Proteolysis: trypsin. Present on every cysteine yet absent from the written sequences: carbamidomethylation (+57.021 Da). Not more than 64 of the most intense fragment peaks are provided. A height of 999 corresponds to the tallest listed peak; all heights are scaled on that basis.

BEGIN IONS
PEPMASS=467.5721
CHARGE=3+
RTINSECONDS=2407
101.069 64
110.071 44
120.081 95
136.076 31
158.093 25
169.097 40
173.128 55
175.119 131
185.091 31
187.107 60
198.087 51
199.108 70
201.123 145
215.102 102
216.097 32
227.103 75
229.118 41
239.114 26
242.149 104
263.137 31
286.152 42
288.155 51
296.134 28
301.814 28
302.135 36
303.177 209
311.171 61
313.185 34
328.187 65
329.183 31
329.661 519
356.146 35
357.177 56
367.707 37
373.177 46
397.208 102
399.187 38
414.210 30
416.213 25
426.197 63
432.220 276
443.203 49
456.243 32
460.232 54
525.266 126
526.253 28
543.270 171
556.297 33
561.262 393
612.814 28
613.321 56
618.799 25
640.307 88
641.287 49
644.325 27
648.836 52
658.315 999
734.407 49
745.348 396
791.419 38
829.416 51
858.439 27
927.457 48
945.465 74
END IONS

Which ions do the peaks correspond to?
[(175.119, "y1"), (303.177, "y2"), (432.220, "y3"), (561.262, "y4"), (658.315, "y5"), (329.661, "y5²⁺"), (745.348, "y6"), (373.177, "y6²⁺"), (858.439, "y7"), (945.465, "y8"), (215.102, "b2"), (328.187, "b3"), (456.243, "b4"), (158.093, "y1-NH3"), (286.152, "y2-NH3"), (414.210, "y3-H2O"), (640.307, "y5-H2O"), (641.287, "y5-NH3"), (927.457, "y8-H2O"), (525.266, "b5-H2O"), (526.253, "b5-NH3"), (187.107, "a2"), (173.128, "SL-CO internal"), (185.091, "SP internal"), (198.087, "QS-H2O internal"), (199.108, "PE-CO internal"), (201.123, "SL internal"), (216.097, "QS internal"), (227.103, "PE internal"), (229.118, "DI internal"), (242.149, "IQ internal"), (288.155, "SLS internal"), (311.171, "IQS-H2O internal"), (329.183, "IQS internal"), (356.146, "PEE internal"), (357.177, "DIQ internal"), (416.213, "QSLS internal"), (101.069, "imm(Q)")]

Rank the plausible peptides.
VDIQSLSPEEQR - firm

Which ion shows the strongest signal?
What appears at m/z 658.315 is y5, namely the last 5 residues (PEEQR), charge 1+.

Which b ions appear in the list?
b2, b3 and b4.